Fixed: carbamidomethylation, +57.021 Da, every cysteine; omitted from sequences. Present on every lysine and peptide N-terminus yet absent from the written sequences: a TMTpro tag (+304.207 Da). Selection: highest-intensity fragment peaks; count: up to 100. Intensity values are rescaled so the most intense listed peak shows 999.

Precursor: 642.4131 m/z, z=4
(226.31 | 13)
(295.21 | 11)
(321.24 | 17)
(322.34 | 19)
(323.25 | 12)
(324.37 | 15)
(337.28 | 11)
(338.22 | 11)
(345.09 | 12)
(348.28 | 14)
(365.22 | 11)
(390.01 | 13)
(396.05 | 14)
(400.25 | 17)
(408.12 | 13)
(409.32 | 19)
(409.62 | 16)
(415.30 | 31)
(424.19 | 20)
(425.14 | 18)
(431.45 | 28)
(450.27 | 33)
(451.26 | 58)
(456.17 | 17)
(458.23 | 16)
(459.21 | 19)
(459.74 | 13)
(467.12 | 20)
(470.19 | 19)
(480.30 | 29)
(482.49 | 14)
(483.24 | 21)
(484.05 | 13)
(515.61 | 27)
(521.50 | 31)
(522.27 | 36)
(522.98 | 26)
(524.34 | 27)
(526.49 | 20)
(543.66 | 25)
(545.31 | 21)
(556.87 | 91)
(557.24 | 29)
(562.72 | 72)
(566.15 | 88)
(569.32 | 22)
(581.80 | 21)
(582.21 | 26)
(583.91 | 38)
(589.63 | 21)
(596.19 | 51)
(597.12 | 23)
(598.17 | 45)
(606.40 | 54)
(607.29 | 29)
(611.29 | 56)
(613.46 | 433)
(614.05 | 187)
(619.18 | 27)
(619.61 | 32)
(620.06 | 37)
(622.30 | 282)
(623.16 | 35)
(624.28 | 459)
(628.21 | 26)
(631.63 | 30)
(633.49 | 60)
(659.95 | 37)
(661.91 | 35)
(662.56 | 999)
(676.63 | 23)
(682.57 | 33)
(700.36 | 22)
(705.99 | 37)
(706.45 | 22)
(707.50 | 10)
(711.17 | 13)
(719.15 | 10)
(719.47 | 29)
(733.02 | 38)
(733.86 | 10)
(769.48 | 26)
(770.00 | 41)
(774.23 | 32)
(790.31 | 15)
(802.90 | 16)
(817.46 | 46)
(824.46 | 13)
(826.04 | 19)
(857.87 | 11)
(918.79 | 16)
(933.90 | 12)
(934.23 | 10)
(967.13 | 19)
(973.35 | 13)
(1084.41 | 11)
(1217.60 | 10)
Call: IGLGTAVLTLPGRPPALLAK
Probability correct: 0.99
Close rivals: none close
Modifications: only the fixed ones
Mass error: +0.1 ppm
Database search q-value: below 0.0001
Species: Streptomyces formicae
Fragment matches:
451.26,y1
522.27,y2
556.87,b9-H2O²⁺
566.15,b9²⁺
613.46,b10-H2O²⁺
622.30,b10²⁺
662.56,y10²⁺
769.48,y12²⁺

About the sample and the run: The sample was taken from Streptomyces formicae. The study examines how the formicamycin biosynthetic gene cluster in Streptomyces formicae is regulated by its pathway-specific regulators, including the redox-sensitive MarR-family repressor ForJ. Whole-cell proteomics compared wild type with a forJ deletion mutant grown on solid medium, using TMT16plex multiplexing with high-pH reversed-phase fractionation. Conditions of this sample: material: whole-cell biomass; medium: SFM agar; time: 5 days growth. Proteolytic enzyme: trypsin. Setup: Orbitrap Eclipse, CID. Expect fragment mass errors of up to 0.5 m/z.